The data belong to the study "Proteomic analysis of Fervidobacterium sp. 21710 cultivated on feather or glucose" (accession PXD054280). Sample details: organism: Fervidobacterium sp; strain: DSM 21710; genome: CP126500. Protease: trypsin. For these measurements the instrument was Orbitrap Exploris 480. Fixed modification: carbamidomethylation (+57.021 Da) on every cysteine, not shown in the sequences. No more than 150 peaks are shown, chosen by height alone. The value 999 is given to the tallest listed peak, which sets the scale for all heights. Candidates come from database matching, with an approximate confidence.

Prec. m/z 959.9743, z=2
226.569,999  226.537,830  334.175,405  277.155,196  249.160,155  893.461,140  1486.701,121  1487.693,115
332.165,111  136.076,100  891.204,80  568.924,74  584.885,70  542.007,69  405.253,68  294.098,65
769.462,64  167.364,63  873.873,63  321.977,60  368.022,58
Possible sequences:
  IYGVPYAFDGPALMYNK: 90%
Modifications: none
Mass error: +0.3 ppm
Neutral mass: 1917.934 Da
Order not shown by the fragments: I1-Y2, P5-D9, G10-K17
Assignments:
* 334.18 = b3
* 277.16 = b2
* 249.16 = a2
* 893.46 = y8
* 1486.70 = y13
* 1487.69 = y13 13C
* 136.08 = imm Y